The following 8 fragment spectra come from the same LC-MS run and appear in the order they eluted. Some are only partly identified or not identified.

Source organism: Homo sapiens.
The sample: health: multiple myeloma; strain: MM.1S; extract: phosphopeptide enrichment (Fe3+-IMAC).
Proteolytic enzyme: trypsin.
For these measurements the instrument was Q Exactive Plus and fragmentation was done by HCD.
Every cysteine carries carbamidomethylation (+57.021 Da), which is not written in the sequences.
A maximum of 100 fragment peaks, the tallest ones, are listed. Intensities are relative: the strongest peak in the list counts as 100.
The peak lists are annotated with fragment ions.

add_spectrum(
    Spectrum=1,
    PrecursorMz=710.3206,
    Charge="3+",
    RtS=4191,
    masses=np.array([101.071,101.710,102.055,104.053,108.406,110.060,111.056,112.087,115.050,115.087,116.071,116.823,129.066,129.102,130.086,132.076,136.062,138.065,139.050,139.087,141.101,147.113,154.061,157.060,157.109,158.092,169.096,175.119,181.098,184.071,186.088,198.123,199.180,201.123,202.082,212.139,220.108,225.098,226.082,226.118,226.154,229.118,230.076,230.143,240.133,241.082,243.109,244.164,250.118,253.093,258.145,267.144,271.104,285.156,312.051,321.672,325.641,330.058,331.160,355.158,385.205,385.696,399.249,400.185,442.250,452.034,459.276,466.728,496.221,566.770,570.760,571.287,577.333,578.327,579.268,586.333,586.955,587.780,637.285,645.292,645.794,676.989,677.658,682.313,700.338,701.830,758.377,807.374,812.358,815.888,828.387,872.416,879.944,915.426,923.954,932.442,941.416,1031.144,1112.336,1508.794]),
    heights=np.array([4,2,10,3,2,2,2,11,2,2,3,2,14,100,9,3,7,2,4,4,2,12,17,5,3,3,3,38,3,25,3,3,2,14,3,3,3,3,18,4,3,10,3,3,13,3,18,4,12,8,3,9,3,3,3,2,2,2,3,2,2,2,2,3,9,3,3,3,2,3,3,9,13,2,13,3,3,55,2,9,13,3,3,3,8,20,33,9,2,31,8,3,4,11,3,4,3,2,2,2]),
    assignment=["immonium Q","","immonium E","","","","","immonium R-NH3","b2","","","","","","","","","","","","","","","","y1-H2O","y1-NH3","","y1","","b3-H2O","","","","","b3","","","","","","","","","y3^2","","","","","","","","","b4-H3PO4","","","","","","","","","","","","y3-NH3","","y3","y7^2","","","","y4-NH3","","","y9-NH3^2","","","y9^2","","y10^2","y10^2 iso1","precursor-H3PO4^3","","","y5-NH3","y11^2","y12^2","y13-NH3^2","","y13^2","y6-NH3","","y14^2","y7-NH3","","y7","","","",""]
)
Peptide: GGSS[+79.9663]KDLLDNQSQEEQRR via the M+2 peak 0.65; or GGS[+79.9663]SKDLLDNQSQEEQRR via the M+2 peak 0.35
These differ only in where the modification sits.

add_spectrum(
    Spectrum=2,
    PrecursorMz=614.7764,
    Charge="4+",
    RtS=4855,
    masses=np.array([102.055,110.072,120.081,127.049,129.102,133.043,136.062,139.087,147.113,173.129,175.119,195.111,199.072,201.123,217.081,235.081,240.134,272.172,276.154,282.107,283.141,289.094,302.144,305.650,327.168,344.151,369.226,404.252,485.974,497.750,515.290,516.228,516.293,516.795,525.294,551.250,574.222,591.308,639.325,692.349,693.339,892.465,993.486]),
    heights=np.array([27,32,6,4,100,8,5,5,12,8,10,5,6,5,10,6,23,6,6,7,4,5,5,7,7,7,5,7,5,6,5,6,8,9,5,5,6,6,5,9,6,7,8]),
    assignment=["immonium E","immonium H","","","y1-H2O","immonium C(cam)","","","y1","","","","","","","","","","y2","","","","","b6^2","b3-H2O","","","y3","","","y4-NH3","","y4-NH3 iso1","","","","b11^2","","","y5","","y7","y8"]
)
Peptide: KSEAGHASS[+79.9663]PDSEVTSLCQKEK via the M+1 peak 0.65; or KSEAGHAS[+79.9663]SPDSEVTSLCQKEK via the M+1 peak 0.15; or KSEAGHASSPDS[+79.9663]EVTSLCQKEK via the M+1 peak 0.05
These differ only in where the modification sits.

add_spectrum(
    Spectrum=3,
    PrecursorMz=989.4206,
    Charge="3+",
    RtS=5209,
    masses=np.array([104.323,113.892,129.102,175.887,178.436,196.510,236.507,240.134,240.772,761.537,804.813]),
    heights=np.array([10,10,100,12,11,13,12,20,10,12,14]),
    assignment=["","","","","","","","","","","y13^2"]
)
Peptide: KVANFDPGTFS[+79.9663]LM[+15.9949]RCDFCGAGFDTR via the M+1 peak 0.25; or KVANFDPGTFSLM[+15.9949]RCDFCGAGFDT[+79.9663]R via the M+1 peak 0.20; or KVANFDPGT[+79.9663]FSLM[+15.9949]RCDFCGAGFDTR via the M+1 peak 0.15
These differ only in where the modification sits.

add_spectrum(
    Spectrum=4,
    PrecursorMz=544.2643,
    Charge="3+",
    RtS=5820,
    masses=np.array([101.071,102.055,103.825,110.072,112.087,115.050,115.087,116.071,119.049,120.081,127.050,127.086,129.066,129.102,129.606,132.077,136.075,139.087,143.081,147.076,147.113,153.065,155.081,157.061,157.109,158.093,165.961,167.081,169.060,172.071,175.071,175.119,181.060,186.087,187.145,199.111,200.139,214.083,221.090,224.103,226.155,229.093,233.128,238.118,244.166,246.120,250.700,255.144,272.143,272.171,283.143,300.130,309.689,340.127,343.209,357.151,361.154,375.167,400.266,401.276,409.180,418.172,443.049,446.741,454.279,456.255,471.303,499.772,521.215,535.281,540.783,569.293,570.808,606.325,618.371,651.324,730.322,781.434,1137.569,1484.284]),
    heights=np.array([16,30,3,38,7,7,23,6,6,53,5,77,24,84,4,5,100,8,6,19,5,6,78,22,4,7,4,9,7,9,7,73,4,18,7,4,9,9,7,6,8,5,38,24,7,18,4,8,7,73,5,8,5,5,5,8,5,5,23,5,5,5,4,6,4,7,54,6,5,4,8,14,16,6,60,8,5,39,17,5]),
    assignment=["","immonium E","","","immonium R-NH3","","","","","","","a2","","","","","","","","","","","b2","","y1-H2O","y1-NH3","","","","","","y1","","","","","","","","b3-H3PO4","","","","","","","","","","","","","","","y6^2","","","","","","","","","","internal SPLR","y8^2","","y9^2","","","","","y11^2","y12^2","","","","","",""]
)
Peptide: GPS[+79.9663]PAAASPEGSPLRR via the M+1 peak 0.99
PTMs: phosphorylation on S3 | Intensity explained: 24% | Cleavages seen: 7 of 15

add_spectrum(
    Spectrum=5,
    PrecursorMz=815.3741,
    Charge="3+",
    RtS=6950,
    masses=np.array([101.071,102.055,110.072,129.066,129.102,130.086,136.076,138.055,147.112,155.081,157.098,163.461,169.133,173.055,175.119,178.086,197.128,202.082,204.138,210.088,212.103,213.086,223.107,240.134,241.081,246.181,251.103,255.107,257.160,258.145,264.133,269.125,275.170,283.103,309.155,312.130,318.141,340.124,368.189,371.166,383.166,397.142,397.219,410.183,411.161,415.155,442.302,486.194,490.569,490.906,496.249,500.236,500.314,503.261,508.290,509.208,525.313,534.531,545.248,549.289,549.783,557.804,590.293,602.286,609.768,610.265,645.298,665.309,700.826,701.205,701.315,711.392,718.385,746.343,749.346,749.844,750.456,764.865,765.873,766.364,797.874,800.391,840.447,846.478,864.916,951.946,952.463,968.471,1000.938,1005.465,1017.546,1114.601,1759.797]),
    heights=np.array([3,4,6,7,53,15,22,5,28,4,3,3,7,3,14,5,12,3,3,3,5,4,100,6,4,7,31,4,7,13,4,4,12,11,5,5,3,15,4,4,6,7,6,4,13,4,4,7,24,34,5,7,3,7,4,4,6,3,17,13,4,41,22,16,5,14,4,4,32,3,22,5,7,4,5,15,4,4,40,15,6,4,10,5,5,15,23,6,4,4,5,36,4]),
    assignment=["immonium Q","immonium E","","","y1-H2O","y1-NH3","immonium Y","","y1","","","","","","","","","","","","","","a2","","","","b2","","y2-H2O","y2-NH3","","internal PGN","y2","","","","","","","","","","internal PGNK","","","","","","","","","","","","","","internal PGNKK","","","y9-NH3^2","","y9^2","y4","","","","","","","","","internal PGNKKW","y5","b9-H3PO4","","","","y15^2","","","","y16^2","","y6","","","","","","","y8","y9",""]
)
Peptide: SYLS[+79.9663]GGAGAAGGGGADPGNKKWEQK via the M+1 peak 0.85
PTMs: phosphorylation on S4 | Intensity explained: 44% | Cleavages seen: 10 of 24

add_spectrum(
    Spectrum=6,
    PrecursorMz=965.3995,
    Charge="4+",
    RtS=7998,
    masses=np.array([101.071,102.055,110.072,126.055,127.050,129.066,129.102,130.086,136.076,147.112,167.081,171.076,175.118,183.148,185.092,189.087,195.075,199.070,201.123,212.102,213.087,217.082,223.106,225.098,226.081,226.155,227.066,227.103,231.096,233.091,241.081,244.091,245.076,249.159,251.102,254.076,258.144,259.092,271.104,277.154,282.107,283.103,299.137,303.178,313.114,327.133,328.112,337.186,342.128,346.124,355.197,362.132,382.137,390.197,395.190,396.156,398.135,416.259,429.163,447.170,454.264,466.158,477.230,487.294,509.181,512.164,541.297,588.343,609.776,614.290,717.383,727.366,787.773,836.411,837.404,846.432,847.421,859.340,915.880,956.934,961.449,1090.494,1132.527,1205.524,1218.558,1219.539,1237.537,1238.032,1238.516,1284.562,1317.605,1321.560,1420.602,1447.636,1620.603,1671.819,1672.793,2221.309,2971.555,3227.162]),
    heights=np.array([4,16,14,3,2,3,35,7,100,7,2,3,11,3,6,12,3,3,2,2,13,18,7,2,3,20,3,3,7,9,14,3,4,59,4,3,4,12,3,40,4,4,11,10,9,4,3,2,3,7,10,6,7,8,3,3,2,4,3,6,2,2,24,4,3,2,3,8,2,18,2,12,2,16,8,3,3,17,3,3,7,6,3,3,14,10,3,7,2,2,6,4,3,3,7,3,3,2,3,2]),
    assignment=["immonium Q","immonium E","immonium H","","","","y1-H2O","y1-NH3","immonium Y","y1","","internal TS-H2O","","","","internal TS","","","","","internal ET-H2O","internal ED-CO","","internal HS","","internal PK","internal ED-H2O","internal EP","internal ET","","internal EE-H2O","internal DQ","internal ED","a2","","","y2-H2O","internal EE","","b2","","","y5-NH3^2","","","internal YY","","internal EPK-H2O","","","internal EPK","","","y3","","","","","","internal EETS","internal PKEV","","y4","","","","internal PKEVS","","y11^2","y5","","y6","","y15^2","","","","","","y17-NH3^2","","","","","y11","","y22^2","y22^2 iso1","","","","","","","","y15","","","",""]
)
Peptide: IYYS[+79.9663]EETSSDQGNEDEEEPKEVSSSTELHSNEK via the M+2 peak 0.25; or IYYSEETS[+79.9663]SDQGNEDEEEPKEVSSSTELHSNEK via the M+2 peak 0.20; or IYYSEETSS[+79.9663]DQGNEDEEEPKEVSSSTELHSNEK via the M+2 peak 0.20; or IYYSEET[+79.9663]SSDQGNEDEEEPKEVSSSTELHSNEK via the M+2 peak 0.10
These differ only in where the modification sits.

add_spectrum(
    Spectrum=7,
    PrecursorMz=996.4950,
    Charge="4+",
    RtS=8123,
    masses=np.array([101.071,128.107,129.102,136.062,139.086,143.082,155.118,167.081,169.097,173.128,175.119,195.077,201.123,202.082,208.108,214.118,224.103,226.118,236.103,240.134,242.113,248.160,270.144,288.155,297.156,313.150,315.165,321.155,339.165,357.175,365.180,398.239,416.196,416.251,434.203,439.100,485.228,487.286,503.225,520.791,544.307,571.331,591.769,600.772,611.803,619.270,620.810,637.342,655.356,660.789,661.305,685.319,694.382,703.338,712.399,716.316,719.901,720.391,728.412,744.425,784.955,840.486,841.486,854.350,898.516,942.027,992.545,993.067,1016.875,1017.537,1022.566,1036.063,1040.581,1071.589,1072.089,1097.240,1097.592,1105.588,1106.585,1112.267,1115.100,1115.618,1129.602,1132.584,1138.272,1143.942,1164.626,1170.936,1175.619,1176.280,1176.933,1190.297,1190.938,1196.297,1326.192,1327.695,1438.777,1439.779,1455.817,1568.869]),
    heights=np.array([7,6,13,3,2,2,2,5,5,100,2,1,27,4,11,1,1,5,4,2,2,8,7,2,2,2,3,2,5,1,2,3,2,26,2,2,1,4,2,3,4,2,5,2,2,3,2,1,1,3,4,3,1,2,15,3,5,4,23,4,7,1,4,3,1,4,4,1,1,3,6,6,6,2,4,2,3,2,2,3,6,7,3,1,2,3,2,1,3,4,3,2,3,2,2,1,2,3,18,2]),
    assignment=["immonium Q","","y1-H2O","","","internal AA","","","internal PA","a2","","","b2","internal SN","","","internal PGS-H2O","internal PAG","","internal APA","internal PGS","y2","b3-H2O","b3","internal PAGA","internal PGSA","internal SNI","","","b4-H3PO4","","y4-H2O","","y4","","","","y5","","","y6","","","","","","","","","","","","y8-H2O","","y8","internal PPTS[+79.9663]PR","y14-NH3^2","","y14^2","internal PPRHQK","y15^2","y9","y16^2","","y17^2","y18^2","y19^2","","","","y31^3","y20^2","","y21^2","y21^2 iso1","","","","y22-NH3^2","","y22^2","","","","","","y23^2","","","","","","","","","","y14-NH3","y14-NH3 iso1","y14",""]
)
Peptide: TVSS[+79.9663]PPTS[+79.9663]PRPGSAATVSASTSNIIPPRHQKPAGAPATK via the M+1 peak 0.35; or TVSS[+79.9663]PPTSPRPGS[+79.9663]AATVSASTSNIIPPRHQKPAGAPATK via the M+1 peak 0.15; or TVSSPPTS[+79.9663]PRPGS[+79.9663]AATVSASTSNIIPPRHQKPAGAPATK via the M+1 peak 0.10; or TVSS[+79.9663]PPTSPRPGSAAT[+79.9663]VSASTSNIIPPRHQKPAGAPATK via the M+1 peak 0.05
These differ only in where the modification sits.

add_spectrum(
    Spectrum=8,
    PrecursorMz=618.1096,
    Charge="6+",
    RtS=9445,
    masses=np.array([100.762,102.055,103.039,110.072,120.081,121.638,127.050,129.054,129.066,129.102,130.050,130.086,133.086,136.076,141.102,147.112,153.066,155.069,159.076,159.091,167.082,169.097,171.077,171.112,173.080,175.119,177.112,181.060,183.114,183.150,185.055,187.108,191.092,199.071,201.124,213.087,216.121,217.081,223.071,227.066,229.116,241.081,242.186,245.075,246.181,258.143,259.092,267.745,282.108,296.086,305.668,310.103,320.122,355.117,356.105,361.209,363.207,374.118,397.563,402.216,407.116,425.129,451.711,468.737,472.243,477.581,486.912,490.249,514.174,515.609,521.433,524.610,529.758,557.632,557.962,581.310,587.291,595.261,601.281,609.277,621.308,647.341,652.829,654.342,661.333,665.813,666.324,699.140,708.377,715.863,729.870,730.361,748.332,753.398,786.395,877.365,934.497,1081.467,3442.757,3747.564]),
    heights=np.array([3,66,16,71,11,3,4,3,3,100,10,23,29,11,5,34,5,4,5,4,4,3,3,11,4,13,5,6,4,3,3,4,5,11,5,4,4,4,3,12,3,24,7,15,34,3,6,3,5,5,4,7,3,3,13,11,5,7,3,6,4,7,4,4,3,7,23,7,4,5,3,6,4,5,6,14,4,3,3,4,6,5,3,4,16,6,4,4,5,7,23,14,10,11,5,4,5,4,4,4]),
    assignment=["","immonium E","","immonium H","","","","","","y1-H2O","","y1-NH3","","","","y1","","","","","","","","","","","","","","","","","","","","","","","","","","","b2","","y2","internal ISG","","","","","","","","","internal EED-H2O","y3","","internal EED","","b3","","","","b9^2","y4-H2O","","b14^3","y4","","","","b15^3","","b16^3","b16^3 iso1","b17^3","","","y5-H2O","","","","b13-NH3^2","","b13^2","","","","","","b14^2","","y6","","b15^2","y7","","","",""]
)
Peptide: LKCGSGPVHISGQHLVAVEEDAES[+79.9663]EDEEEEDVK via the M+2 peak 0.90
PTMs: phosphorylation on S24 | Intensity explained: 53% | Cleavages seen: 14 of 32